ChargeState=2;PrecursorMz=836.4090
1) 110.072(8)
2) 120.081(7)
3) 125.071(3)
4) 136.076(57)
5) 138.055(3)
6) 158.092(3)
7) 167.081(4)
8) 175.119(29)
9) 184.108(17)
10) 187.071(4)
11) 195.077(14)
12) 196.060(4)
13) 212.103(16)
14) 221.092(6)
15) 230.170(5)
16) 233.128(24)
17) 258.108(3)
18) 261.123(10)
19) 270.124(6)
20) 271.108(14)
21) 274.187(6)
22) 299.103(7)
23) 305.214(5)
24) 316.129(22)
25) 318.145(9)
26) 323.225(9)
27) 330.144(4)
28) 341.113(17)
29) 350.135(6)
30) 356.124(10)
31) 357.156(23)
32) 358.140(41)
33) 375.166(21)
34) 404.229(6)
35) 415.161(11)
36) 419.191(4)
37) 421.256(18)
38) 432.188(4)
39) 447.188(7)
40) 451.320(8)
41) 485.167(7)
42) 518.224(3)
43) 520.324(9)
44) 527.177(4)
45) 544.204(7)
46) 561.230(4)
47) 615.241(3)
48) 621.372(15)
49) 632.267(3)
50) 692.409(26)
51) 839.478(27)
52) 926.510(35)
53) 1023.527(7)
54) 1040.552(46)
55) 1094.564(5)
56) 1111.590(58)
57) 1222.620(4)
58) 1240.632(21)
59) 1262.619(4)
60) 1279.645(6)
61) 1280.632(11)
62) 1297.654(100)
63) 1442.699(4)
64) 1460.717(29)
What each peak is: y1 at 175.119, y2 at 274.187, y3 at 421.256, y4 at 520.324, y5 at 621.372, y6 at 692.409, y7 at 839.478, y8 at 926.510, y9 at 1040.552, y10 at 1111.590, y11 at 1240.632, y12 at 1297.654, y13 at 1460.717, b2 at 212.103, b3 at 375.166, b4 at 432.188, b5 at 561.230, b6 at 632.267, y1-NH3 at 158.092, y3-NH3 at 404.229, y9-NH3 at 1023.527, y10-NH3 at 1094.564, y11-H2O at 1222.620, y12-H2O at 1279.645, y12-NH3 at 1280.632, y13-H2O at 1442.699, b2-NH3 at 195.077, b3-H2O at 357.156, b3-NH3 at 358.140, b4-NH3 at 415.161, b5-NH3 at 544.204, b6-NH3 at 615.241, a2 at 184.108, internal-GE at 187.071, internal-YG at 221.092, internal-PY-CO at 233.128, internal-GEA at 258.108, internal-PY at 261.123, internal-PYG at 318.145, internal-YGE at 350.135, internal-PYGE at 447.188, internal-PYGEA at 518.224, F immonium at 120.081, Y immonium at 136.076
Leading candidate: NPYGEANSFATVFVR [0.99]
Modifications: none
Elemental formula: C76H110N20O23
Theoretical neutral mass: 1670.8053 Da
Precursor mass error: -1.1 ppm
Explained intensity: 84%
Cleavages seen: 13 of 14
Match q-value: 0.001
Precursor neutral mass: 1670.803 Da
Order taken from the database: N1-P2

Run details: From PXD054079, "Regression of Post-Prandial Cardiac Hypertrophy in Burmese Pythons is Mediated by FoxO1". The specimen is from Python bivittatus. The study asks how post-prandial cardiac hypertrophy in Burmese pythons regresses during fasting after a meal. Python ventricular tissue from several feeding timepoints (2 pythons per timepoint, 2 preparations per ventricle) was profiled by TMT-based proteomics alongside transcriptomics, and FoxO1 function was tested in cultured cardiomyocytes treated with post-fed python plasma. Sample conditions: material: heart ventricle tissue; mixed: pooled feeding timepoints (TMT multiplex). Protease for the digest: trypsin. Measured on Q Exactive HF-X. The software merged each recognised isotope cluster into one peak at charge 1.